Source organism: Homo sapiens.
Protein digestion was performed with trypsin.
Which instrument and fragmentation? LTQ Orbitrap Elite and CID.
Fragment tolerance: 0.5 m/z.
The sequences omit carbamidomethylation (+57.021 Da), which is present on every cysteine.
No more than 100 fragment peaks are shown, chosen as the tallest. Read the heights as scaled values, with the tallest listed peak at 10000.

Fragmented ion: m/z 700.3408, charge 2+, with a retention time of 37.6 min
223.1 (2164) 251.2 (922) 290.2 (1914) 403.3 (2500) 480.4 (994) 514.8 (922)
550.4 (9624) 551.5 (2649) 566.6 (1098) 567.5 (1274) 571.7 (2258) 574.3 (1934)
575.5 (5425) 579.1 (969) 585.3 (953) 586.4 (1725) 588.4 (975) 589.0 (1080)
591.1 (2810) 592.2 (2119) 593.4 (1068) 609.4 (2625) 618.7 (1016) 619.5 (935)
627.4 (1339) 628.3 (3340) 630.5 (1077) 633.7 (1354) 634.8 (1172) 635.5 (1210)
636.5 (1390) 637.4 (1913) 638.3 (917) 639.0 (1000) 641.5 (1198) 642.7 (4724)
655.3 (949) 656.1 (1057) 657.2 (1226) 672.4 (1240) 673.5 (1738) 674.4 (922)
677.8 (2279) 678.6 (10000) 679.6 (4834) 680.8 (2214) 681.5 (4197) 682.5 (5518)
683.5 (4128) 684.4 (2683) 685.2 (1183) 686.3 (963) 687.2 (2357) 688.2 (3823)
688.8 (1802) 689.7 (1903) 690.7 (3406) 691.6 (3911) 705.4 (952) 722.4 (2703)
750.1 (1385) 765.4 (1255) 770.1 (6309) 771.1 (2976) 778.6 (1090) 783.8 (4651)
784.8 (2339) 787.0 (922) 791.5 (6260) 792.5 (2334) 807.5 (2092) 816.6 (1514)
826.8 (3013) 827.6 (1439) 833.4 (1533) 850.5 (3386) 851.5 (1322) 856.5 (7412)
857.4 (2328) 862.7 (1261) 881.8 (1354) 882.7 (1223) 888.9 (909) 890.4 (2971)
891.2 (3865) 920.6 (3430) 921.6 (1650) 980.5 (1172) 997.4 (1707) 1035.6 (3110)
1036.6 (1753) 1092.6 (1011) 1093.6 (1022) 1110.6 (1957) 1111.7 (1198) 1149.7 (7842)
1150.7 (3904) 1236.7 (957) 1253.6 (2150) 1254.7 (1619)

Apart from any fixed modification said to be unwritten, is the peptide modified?
Yes. On the peptide: methylation on E10.

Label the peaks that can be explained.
{"290.2": "y2", "403.3": "y3", "550.4": "y4", "678.6": "y5", "791.5": "y6", "920.6": "y7", "1035.6": "y8", "1149.7": "y9", "575.5": "y9^2+", "251.2": "b2", "480.4": "b4", "722.4": "b6", "850.5": "b7", "1110.6": "b9", "1253.6": "b10", "833.4": "b7-NH3", "980.5": "b8-NH3", "1092.6": "b9-H2O", "1093.6": "b9-NH3", "1236.7": "b10-NH3", "223.1": "a2", "691.6": "parent-H2O^2+", "551.5": "y4 iso1", "679.6": "y5 iso1", "792.5": "y6 iso1", "851.5": "b7 iso1", "921.6": "y7 iso1", "1036.6": "y8 iso1", "1111.7": "b9 iso1", "1150.7": "y9 iso1", "1254.7": "b10 iso1"}

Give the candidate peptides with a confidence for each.
SYNDELQFLE(me)K (90%)

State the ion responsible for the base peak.
The ion at m/z 678.6 is y5, corresponding to the last 5 residues (QFLEK), charge 1+.

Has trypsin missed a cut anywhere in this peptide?
Missed cleavages: none.